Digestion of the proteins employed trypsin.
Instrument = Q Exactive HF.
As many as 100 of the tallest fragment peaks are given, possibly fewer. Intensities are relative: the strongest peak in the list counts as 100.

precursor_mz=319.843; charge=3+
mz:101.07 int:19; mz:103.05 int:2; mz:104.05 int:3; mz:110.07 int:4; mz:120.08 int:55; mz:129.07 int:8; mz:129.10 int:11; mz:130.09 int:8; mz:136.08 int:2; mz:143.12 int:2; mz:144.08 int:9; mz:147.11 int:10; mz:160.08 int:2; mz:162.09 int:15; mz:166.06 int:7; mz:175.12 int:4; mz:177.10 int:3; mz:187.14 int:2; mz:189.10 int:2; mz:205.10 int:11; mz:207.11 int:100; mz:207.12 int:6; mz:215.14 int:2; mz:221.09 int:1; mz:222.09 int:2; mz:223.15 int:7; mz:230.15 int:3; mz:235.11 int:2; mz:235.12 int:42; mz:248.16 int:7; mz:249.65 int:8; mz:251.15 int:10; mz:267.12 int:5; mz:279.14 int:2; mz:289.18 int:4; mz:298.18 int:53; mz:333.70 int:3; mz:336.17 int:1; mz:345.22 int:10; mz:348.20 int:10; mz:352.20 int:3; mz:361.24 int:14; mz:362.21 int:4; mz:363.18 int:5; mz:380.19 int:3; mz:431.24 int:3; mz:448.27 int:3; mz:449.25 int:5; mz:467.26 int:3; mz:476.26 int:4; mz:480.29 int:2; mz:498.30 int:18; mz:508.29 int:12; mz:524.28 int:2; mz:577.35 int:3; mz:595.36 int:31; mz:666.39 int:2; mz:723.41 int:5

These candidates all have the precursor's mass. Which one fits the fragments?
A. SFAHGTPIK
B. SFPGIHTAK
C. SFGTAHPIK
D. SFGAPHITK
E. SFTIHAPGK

D: SFGAPHITK.

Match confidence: near certain, 99%
Annotated peaks:
207.11  a2
120.08  Imm-F
298.18  y5++
235.12  internal PH
595.36  y5
101.07  internal GA-CO
498.30  y4
361.24  y3
205.10  internal FG
129.10  y1-H2O
147.11  y1
251.15  internal HI
348.20  internal PHI
249.65  y4++
130.09  y1-NH3
129.07  internal GA
248.16  y2
223.15  internal HI-CO
207.12  internal PH-CO
723.41  y7
363.18  internal GAPH
449.25  internal PHIT
110.07  Imm-H
289.18  y5-H2O++
362.21  y7++
177.10  internal FG-CO
230.15  y2-H2O
352.20  internal HIT
333.70  y6++
187.14  internal IT-CO
666.39  y6
235.11  b2
215.14  internal IT
480.29  y4-H2O